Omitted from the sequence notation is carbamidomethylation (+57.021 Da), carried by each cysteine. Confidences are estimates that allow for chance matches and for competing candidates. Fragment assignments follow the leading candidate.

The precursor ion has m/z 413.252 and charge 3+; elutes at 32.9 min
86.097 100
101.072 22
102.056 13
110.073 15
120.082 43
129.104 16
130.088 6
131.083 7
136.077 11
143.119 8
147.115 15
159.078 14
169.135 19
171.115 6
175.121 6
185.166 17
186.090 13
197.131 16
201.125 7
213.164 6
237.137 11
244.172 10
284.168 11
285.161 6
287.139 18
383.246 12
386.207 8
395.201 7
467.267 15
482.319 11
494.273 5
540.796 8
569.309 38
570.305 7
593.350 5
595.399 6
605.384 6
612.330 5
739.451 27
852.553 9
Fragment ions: 147.12 y1 +K; 383.25 y3 +HV; 482.32 y4 +V; 595.40 y5 +L; 739.45 y7 +GS; 852.55 y8 +L; 159.08 b2 +TG; 287.14 b3 +Q; 386.21 b4 +V; 129.10 y1-H2O; 130.09 y1-NH3; 131.08 a2; 285.16 GQV internal; 86.10 immonium L/I; 101.07 immonium Q; 110.07 immonium H
Peptide: TGQVLGSLVHVK (99%)
Monoisotopic mass: 1236.7190 Da; Matched intensity: 50%; Bond coverage: 8 of 11; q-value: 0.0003; Precursor neutral mass: 1236.734 Da; Order not fixed by the main ion series: T1-G2, G6-S7, H10-V11

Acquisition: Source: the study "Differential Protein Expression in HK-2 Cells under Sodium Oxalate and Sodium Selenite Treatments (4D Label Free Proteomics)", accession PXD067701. The sample material stems from Homo sapiens. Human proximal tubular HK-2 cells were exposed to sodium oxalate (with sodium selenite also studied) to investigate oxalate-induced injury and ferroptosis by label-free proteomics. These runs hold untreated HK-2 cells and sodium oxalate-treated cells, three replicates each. Sample conditions: strain: HK-2; material: cells; treatment: sodium oxalate. The proteins were cleaved with trypsin. Fragmentation was carried out by HCD, with Q Exactive as the instrument.